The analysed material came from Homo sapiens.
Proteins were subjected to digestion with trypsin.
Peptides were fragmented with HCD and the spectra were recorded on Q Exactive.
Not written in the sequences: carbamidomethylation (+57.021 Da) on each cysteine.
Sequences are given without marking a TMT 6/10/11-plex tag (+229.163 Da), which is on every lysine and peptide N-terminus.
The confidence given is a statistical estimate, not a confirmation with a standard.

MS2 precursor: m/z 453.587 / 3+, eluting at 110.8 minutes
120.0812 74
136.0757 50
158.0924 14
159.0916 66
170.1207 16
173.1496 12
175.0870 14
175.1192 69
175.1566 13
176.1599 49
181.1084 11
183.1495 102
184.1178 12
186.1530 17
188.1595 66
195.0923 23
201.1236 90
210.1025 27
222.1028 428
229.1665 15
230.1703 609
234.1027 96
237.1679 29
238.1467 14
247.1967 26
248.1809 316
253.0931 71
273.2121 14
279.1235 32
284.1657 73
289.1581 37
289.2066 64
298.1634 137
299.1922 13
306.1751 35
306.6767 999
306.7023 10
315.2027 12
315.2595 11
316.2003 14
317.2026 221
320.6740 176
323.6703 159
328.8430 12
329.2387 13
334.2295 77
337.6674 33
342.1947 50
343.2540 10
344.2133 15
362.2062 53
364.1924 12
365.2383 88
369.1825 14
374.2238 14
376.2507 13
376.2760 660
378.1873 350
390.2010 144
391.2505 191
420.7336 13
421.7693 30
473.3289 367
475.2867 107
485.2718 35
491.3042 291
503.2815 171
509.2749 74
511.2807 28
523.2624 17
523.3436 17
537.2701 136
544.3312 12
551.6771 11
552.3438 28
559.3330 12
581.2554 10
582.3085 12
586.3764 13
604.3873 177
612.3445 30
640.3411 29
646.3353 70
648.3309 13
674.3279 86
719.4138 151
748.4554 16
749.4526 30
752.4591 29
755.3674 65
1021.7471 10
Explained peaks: 376.2760 = y1; 230.1703 = whole tag; 378.1873 = b4++; 491.3042 = y2; 317.2026 = b1; 604.3873 = y3; 320.6740 = b3++; 503.2815 = b2; 719.4138 = y4; 475.2867 = a2; 159.0916 = imm. W; 755.3674 = b4; 289.2066 = a1; 485.2718 = b2-H2O; 612.3445 = a3; 640.3411 = b3; 369.1825 = b4-H2O++; 586.3764 = y3-H2O
Best match: SWHDIDK
Confidence: 99%
Modifications: only the fixed ones
Elemental formula: C56[13C]8H97N13[15N]2O17
Calculated mass: 1357.7396 Da
Share of listed intensity explained: 39%
Bond coverage: 6 of 6
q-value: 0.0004
From protein: Protein transport protein Sec23A (SEC23A, Q15436)
Measured neutral mass: 1357.739 Da
Order not shown by the fragments: none